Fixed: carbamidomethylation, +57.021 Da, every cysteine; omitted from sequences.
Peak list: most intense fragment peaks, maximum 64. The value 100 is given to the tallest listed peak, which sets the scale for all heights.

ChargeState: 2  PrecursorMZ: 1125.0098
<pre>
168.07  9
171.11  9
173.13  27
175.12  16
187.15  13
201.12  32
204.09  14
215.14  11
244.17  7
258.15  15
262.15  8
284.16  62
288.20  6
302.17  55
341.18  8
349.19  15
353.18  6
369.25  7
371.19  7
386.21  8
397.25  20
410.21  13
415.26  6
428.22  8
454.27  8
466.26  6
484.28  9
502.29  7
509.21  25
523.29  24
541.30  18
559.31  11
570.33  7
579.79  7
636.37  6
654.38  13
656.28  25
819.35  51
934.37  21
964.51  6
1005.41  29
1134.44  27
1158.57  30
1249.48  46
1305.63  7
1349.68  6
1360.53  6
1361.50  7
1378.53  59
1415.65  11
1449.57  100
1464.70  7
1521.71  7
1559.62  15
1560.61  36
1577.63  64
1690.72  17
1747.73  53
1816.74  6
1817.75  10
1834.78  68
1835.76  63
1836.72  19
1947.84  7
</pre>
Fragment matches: 175.12 is y1 +R | 262.15 is y2 +S | 349.19 is y3 +S | 509.21 is y4 +C | 656.28 is y5 +F | 819.35 is y6 +Y | 934.37 is y7 +D | 1005.41 is y8 +A | 1249.48 is y10 +DE | 1378.53 is y11 +E | 1449.57 is y12 +A | 1577.63 is y13 +Q | 1690.72 is y14 +L | 1747.73 is y15 +G | 1834.78 is y16 +S | 1947.84 is y17 +I | 201.12 is b2 +SL | 302.17 is b3 +T | 415.26 is b4 +I | 502.29 is b5 +S | 559.31 is b6 +G | 1360.53 is y11-H2O | 1361.50 is y11-NH3 | 1559.62 is y13-H2O | 1560.61 is y13-NH3 | 1816.74 is y16-H2O | 1817.75 is y16-NH3 | 284.16 is b3-H2O | 397.25 is b4-H2O | 484.28 is b5-H2O | 541.30 is b6-H2O | 654.38 is b7-H2O | 173.13 is a2 | 171.11 is int(GL) | 187.15 is int(LT-CO) | 215.14 is int(LT) | 258.15 is int(ISG) | 386.21 is int(SGLQ)
Ranked matches:
1. SLTISGLQAEDEADYFCSSR (prob. 0.99)
Modifications: only the fixed ones
Elemental formula: C94H145N25O37S
Theoretical neutral mass: 2247.9954 Da
Matched intensity: 76%
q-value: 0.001
Protein's organism: Equus caballus
Termini: one end was not made by the enzyme
Stretches of unproven order: S1-L2, D11-E12

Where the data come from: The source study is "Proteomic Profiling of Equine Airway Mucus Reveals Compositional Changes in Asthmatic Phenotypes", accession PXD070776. Organism of origin: Equus caballus. Alcian Blue precipitation of mucus from cell-free BALF, resolubilisation, dialysis, FASP with Lys-C/trypsin digestion, C18 StageTip desalting; nano-LC (PepMap C18, 50 cm) on Q Exactive HF, data-dependent top-15, label-free quantification. Peptides were produced with trypsin as the protease. Mass spectrometer Q Exactive HF, fragmentation HCD.